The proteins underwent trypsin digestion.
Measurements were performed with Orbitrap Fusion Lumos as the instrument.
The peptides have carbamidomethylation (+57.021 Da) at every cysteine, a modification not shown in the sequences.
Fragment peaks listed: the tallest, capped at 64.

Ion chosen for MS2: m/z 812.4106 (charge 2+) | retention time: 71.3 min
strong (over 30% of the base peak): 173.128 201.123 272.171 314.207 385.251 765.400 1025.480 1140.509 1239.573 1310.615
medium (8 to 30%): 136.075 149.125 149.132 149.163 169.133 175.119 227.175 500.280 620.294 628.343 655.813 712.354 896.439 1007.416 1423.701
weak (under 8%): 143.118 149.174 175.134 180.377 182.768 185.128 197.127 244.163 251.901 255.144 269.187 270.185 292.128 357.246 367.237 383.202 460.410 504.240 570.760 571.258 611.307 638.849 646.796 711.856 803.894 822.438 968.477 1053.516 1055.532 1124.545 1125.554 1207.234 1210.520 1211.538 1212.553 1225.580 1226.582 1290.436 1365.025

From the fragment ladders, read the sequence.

The precursor at m/z 812.4106, charge 2+, has a neutral mass of 1622.807 Da.

y series read C-terminus first; origin at water plus a proton (19.018):
y1 175.119: +156.101 = R
y2 272.171: +97.052 = P
y4 500.280: +228.109 = a gap (could be D + L/I, or E + V, or M + P, in either order)
y5 628.343: +128.063 = Q
y6 765.400: +137.057 = H
y7 896.439: +131.039 = M
y8 1025.480: +129.041 = E
y9 1140.509: +115.029 = D
y11 1310.615: +170.106 = a gap (could be A + V, or G + L/I, in either order)
y12 1423.701: +113.086 = L/I
From the final y ion to the full peptide (MH+): 200.11 = a gap (could be L/I + S, or T + V, in either order)

b ladder (N-terminus first), start = proton (1.007):
b2 201.123: +200.116 = a gap (could be L/I + S, or T + V, in either order)
b3 314.207: +113.084 = L/I
b 1124.545: +810.338 = a gap that this step does not resolve
b 1239.573: +115.028 = D
Spacing between the final b ion and MH+ minus water: 366.23 = a gap that this step does not resolve

Between the cleavages of b 1239.573 and y 272.171, by the precursor mass: 113.08 = L/I

That gives [200.116]L[170.106]DEMHQDLPR; these steps do not settle the rest. L stands for leucine or isoleucine, which have the same mass.

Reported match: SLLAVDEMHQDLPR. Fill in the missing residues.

SL weighs 200.116, for the gap of 200.116.
AV weighs 170.106, for the gap of 170.106.
The whole peptide comes to 1622.809 Da, against 1622.807 measured.

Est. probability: 99%
Fragment matches:
a2 173.128
y1 175.119
internal LA 185.128
b2 201.123
internal LL 227.175
y2-NH3 255.144
y2 272.171
b3 314.207
b4-H2O 367.237
y4 500.280
y8-H2O 2+ 504.240
y9 2+ 570.760
y9 2+ 13C 571.258
y5-NH3 611.307
b11 2+ 620.294
y5 628.343
y11 2+ 655.813
y12 2+ 712.354
y6 765.400
precursor-NH3 2+ 803.894
y7 896.439
y8 1025.480
b10 1124.545
b10 13C 1125.554
y9 1140.509
b11 1239.573
y11 1310.615
y12 1423.701